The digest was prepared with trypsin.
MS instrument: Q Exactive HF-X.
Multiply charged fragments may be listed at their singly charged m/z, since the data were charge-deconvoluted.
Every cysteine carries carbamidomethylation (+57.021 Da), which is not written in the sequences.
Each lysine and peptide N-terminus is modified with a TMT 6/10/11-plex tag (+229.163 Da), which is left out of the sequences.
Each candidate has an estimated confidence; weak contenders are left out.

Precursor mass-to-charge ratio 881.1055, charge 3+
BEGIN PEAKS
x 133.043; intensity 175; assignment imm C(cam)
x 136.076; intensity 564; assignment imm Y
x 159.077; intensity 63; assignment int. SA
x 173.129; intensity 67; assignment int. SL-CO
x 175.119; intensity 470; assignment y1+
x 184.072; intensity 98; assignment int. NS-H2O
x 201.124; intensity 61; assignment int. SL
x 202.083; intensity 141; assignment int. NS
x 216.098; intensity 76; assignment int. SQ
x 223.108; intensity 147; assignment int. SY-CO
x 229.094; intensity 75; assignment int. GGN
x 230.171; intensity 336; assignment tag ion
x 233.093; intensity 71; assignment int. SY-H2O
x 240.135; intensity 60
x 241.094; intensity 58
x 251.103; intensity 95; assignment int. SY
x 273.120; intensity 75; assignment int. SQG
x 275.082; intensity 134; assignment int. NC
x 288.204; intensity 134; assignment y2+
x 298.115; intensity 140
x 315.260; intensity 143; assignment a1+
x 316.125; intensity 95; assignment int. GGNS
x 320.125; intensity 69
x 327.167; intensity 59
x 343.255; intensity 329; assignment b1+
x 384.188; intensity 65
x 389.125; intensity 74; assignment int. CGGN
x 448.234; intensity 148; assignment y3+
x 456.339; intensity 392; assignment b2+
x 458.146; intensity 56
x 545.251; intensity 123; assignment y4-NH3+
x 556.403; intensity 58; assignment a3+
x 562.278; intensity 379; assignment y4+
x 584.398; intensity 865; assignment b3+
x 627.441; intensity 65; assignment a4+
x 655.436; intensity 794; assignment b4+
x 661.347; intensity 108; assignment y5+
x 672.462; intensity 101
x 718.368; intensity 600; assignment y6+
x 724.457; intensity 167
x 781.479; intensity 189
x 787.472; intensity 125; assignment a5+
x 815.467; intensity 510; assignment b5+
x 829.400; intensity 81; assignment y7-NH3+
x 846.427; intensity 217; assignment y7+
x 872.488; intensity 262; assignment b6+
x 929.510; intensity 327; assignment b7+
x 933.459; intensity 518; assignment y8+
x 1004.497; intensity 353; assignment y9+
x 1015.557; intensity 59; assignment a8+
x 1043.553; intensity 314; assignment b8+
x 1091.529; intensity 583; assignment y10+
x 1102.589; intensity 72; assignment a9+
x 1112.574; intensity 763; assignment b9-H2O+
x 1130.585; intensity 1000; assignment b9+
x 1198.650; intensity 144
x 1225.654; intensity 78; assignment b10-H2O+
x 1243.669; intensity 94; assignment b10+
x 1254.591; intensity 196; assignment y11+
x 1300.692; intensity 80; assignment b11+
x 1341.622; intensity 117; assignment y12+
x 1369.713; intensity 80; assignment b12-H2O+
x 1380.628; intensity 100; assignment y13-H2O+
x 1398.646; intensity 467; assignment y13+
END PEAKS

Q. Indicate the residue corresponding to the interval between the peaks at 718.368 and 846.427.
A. A residue mass of 128.059, that of glutamine (Q), matches the observed gap of 128.059.

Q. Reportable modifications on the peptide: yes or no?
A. No, none to report.

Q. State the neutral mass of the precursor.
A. The value is 2640.295 Da, the product of (m/z − 1.00728) and 3.

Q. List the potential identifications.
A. ILQACGGNSLGSYSASQGVNCIR - confident

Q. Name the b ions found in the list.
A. b1, b2, b3, b4, b5, b6, b7, b8, b9, b10 and b11.

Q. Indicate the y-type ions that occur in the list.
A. y1, y2, y3, y4, y5, y6, y7, y8, y9, y10, y11, y12 and y13.